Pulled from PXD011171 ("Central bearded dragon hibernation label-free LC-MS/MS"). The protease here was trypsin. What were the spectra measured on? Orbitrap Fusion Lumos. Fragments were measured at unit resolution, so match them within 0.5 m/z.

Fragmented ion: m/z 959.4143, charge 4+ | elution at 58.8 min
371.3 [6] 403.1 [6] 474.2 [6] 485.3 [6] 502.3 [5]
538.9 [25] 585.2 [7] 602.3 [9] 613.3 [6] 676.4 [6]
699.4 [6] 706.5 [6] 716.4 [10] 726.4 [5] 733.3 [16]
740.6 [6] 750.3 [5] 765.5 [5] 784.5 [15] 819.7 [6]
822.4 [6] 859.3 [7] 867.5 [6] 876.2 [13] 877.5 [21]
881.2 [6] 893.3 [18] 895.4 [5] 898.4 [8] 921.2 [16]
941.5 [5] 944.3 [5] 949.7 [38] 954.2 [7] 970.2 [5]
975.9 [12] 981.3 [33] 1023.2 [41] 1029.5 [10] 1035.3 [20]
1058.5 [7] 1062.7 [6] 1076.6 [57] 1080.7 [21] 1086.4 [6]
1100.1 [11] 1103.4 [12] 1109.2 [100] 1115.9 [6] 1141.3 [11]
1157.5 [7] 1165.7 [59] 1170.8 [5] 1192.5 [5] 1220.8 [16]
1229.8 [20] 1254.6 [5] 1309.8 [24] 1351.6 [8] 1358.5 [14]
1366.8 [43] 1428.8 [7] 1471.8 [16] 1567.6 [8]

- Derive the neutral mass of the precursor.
  A neutral mass of 3833.628 Da follows from (m/z − 1.00728) × 4.

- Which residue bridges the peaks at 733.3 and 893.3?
  Subtraction gives 160.0, which matches the residue mass of cysteine (C) with carbamidomethylation (160.0).

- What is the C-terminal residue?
  Arginine, R.

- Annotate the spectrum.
  y5 (706.5); y6 +I (819.7); y8 +PC[+57.0215] (1076.6); y8 2+ (538.9); y10 +C[+57.0215]D (1351.6); y12 +SE (1567.6); y12 2+ (784.5); y13 2+ +W (877.5); y14 2+ +S (921.2); y15 2+ +G (949.7); y16 2+ +F (1023.2); y17 2+ +D (1080.7); y18 2+ +G (1109.2); y19 2+ +L (1165.7); y20 2+ +Q (1229.8); y21 2+ +C[+57.0215] (1309.8); y22 2+ +N (1366.8); y24 2+ +PI (1471.8); b4 (474.2); b5 +Q (602.3); b6 +M (733.3); b7 +C[+57.0215] (893.3); b9 +PI (1103.4); b24 2+ (1428.8); y18-H2O 2+ (1100.1); b5-NH3 (585.2); b6-NH3 (716.4); b7-NH3 (876.2); b9-NH3 (1086.4); y20-H2O 2+ or b30 3+ (1220.8)

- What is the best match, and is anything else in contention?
  AC[+57.0215]NQQMC[+57.0215]PINC[+57.0215]QLGDFGSWSEC[+57.0215]DPC[+57.0215]IKKQFR
Posterior probability: 99%
Runners-up: none

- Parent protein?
  Complement component C6 (C6, A0ABM5FU14), residues 73 to 103.